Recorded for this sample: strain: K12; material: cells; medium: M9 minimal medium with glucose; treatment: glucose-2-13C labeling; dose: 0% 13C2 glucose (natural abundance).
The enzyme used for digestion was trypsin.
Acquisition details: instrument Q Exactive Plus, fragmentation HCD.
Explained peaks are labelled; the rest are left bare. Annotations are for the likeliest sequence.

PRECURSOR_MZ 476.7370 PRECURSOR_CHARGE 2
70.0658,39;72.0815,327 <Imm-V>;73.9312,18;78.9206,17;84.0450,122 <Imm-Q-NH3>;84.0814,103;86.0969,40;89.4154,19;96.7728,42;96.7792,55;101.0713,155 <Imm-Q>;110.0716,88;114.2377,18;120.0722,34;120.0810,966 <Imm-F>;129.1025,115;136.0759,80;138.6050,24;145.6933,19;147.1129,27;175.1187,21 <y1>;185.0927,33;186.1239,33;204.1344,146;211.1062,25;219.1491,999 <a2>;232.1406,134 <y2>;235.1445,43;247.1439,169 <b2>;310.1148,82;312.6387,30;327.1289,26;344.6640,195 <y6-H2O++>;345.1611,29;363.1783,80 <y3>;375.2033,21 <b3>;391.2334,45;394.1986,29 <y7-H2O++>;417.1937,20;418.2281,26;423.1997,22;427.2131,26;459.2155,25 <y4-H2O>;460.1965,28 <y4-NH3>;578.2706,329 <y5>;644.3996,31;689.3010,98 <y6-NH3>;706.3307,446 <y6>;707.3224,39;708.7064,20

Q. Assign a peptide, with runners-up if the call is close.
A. FVQTNMGR
Probability: 0.99
Alternatives: n/a

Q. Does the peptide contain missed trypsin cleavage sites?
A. No site was missed.